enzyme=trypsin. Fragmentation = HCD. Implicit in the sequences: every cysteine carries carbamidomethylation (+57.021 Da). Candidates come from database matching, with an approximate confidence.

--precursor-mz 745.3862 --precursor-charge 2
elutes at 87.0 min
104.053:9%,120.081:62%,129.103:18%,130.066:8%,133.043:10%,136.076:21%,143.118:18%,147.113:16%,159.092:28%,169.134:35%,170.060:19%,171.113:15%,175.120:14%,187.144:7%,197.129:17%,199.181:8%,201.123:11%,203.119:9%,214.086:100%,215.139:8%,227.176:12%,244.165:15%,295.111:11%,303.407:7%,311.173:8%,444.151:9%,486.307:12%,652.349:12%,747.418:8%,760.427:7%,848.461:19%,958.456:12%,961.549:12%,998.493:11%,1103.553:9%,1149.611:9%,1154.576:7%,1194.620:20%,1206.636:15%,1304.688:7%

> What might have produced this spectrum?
{"WPGGMLTNFPTIR": 0.99}

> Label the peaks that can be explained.
immonium F 120.08
immonium W 159.09
y(7) 848.46
y(11) 1206.64
y(1) 175.12
y(4) 486.31
y(12)(2+) 652.35
y(8) 961.55
immonium M 104.05
y(10) 1149.61
y(6) 747.42

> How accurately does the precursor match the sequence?
+2.1 ppm, based on a calculated m/z of 745.3847.

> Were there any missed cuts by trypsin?
None present.

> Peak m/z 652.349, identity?
Ion: y(12)(2+). m/z: 652.349. Corresponds to the last 12 residues (PGGMLTNFPTIR), charge 2+.

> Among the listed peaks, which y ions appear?
y1, y4, y6, y7, y8, y10, y11 and y12.